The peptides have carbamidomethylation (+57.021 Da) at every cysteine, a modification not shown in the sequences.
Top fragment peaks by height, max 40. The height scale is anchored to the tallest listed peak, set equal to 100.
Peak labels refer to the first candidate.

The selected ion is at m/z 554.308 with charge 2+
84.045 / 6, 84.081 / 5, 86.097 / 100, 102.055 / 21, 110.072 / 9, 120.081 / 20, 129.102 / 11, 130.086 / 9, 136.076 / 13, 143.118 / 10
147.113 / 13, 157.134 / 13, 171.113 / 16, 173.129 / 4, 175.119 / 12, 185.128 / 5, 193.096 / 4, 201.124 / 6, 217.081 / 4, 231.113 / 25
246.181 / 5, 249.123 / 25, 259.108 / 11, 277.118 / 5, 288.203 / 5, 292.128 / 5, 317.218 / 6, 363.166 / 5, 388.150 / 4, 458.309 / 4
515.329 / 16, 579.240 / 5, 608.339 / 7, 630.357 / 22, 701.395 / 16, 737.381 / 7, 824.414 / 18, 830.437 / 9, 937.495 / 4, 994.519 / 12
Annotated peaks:
* 84.045 = imm. E-H2O
* 84.081 = imm. K-NH3
* 86.097 = imm. L/I
* 102.055 = imm. E
* 129.102 = y1-H2O
* 130.086 = y1-NH3
* 136.076 = imm. Y
* 143.118 = a2
* 147.113 = y1
* 171.113 = b2
* 173.129 = int(LS-CO)
* 201.124 = int(LS)
* 217.081 = int(SE)
* 246.181 = y2
* 292.128 = int(YQ)
* 317.218 = y3
* 363.166 = int(YQA)
* 608.339 = y5
* 737.381 = y6
* 824.414 = y7
* 937.495 = y8
* 994.519 = y9
Proposed sequence: LGLSEYQAVK [99%]
Modifications: none
Molecular formula: C50H82N12O16
Calculated mass: 1106.5972 Da
Intensity explained: 58%
Cleavages seen: 8 of 9
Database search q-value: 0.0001
Precursor neutral mass: 1106.601 Da

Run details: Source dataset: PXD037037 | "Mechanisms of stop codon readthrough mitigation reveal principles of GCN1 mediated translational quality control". Species listed for the study: Caenorhabditis elegans and Homo sapiens. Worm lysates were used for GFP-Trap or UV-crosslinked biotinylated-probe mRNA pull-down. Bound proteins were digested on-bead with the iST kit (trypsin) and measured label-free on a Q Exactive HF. Peptides were generated by digestion with trypsin. For these measurements the instrument was Q Exactive HF and fragmentation was done by HCD.